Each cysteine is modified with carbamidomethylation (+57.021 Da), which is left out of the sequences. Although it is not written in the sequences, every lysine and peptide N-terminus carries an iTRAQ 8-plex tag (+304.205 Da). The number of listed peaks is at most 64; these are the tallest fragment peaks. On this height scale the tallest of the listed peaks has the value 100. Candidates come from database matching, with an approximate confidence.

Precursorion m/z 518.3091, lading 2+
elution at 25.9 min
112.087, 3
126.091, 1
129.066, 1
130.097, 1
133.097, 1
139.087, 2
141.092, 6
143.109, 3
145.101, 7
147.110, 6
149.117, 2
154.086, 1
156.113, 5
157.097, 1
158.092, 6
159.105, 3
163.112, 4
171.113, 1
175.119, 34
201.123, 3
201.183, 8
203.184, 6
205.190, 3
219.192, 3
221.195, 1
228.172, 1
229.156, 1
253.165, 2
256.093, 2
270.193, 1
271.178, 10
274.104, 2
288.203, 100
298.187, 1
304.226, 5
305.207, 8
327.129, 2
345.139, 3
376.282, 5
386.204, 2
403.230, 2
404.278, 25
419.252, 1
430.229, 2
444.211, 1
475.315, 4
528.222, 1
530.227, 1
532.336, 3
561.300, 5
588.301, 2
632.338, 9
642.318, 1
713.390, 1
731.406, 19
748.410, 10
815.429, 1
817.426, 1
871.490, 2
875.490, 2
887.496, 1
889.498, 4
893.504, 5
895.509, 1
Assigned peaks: immonium R-17 112.09, int AG 129.07, y1-17 158.09, y1 175.12, int GTD-18 256.09, y2-18 270.19, y2-17 271.18, int GTD 274.10, y2 288.20, int AGTD 345.14, a1 376.28, y3-17 386.20, y3 403.23, b1 404.28, b2 475.32, b3 532.34, y5 561.30, y6 632.34, b5 748.41
Best hit: VAGTDIR
Estimated confidence: 99%
Mods: only the fixed ones
Error: +0.9 ppm
Explained intensity: 62%
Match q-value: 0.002
Taxon: Capra hircus
Precursor neutral mass: 1034.604 Da
Residues the ladder does not order: none

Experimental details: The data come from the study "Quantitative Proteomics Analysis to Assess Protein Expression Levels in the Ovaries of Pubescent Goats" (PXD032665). The sample was obtained from Capra hircus. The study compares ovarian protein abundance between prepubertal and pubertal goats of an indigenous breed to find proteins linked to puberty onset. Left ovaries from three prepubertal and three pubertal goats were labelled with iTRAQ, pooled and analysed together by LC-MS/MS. Conditions of this sample: strain: Anhui white goat; material: ovary; itraq mix: prepubertal and pubertal ovaries. Proteins were subjected to digestion with trypsin. Measured on Q Exactive HF.